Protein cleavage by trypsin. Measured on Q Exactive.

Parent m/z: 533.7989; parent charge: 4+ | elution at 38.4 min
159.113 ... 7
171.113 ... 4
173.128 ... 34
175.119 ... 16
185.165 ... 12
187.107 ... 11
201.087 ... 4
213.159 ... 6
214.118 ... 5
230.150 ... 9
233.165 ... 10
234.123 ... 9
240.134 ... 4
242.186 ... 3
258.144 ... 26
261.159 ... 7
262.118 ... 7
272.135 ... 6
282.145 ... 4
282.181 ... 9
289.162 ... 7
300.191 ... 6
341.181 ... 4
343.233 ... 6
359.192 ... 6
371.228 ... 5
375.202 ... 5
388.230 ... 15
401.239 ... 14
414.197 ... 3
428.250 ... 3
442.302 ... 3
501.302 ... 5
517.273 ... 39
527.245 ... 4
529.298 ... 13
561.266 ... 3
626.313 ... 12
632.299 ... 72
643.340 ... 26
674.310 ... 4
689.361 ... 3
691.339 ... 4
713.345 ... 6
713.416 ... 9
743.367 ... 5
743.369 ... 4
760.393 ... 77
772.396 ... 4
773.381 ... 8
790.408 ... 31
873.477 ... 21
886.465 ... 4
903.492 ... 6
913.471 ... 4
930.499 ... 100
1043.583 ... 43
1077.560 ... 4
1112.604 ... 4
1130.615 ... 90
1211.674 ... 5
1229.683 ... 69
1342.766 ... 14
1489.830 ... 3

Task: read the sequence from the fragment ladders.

Neutral precursor mass: 2131.166 Da, from m/z 533.7989 at charge 4+.

Take water plus a proton (19.018) as the start and read the y series from the C-terminus:
y1 175.119: +156.101 = R
y2 289.162: +114.043 = N
y3 388.230: +99.068 = V
y4 517.273: +129.043 = E
y5 632.299: +115.026 = D
y6 760.393: +128.094 = K
y7 873.477: +113.084 = L/I
y8 930.499: +57.022 = G
y9 1043.583: +113.084 = L/I
y10 1130.615: +87.032 = S
y11 1229.683: +99.068 = V
y12 1342.766: +113.083 = L/I
y13 1489.830: +147.064 = F
From the last y ion up to MH+: 642.34 = a stretch of undetermined residues

Take a proton (1.007) as the start and read the b series from the N-terminus:
b2 230.150: +229.143 = a gap that fits K + T (order open)
b3 359.192: +129.042 = E
b5 529.298: +170.106 = a gap that fits A + V, or G + L/I (order open)
b6 643.340: +114.042 = N
b7 790.408: +147.068 = F
b8 903.492: +113.084 = L/I

Putting the steps together: <229.143>E<170.106>NFLVSLGLKDEVNR. This is not a full sequence. L stands for leucine or isoleucine, which have the same mass.

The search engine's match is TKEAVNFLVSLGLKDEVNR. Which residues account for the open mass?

229.143: TK, 229.143 by calculation
170.106: AV, 170.106 by calculation
Whole peptide: calculated 2131.164 Da, measured 2131.166.

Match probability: 99%
Peak labels: {"159.113": "VS-CO internal", "171.113": "AV internal", "175.119": "y1", "185.165": "LV-CO internal", "187.107": "VS internal", "201.087": "EA internal", "213.159": "LV internal", "214.118": "VN internal", "230.150": "b2", "233.165": "FL-CO internal", "234.123": "NF-CO internal", "240.134": "KE-H2O internal", "242.186": "LK internal", "258.144": "KE internal", "261.159": "FL internal", "262.118": "NF internal", "272.135": "y2-NH3", "282.181": "LVS-H2O internal", "289.162": "y2", "300.191": "LVS internal", "341.181": "b3-H2O", "359.192": "b3", "371.228": "SLGL internal", "375.202": "NFL internal", "388.230": "y3", "414.197": "EAVN internal", "428.250": "KEAV internal", "501.302": "a5", "517.273": "y4", "529.298": "b5", "626.313": "b6-NH3", "632.299": "y5", "643.340": "b6", "743.369": "y6-NH3", "760.393": "y6", "772.396": "b7-H2O", "773.381": "b7-NH3", "790.408": "b7", "873.477": "y7", "886.465": "b8-NH3", "903.492": "b8", "913.471": "y8-NH3", "930.499": "y8", "1043.583": "y9", "1112.604": "y10-H2O", "1130.615": "y10", "1211.674": "y11-H2O", "1229.683": "y11", "1342.766": "y12", "1489.830": "y13"}